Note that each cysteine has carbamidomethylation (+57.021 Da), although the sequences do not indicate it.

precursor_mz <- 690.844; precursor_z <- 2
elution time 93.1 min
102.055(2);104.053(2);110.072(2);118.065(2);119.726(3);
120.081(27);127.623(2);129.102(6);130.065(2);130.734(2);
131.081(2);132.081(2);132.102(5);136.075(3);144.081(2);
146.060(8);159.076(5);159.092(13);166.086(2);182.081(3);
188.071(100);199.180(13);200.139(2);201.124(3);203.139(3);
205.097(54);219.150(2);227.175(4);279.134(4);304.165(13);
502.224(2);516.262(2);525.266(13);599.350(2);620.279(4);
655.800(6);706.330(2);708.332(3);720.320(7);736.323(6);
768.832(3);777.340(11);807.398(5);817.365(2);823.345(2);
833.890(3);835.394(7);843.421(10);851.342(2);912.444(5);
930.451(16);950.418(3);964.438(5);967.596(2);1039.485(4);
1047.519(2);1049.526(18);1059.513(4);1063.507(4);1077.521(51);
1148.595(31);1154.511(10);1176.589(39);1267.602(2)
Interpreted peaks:
mz,ion
205.097,y1 +W
304.165,y2 +V
1039.485,y8
1154.511,y9 +D
1267.602,y10 +L
227.175,b2 +IL
599.350,b5 +DTR
843.421,b7 +ED
930.451,b8 +S
1077.521,b9 +F
1176.589,b10 +V
912.444,b8-H2O
1059.513,b9-H2O
199.180,a2
1049.526,a9
1148.595,a10
502.224,internal-DTRE
102.055,imm. E
120.081,imm. F
159.092,imm. W
Proposed sequence: ILDTREDSFVW
Confidence: 0.99
Other contenders: none
Mods: none
Molecular formula: C63H93N15O20
Calculated mass: 1379.6721 Da
Cleavages seen: 8 of 10
Protein: Pleckstrin homology domain-containing family A member 1 (PLEKHA1, Q9HB21)
Protein positions: 31-41
Protein's organism: Homo sapiens
Residues the ladder does not order: T4-R5, E6-D7

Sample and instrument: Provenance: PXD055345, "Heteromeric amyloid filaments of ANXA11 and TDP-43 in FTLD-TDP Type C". Source organism: Homo sapiens. The sample: material: prefrontal cortex, sarkosyl-insoluble filament extract; clinical group: FTLD-TDP type C; extract: sarkosyl-insoluble, chymotrypsin digest; fraction: 3. The enzyme used for digestion was chymotrypsin. Recorded with HCD fragmentation (instrument: Q Exactive Plus).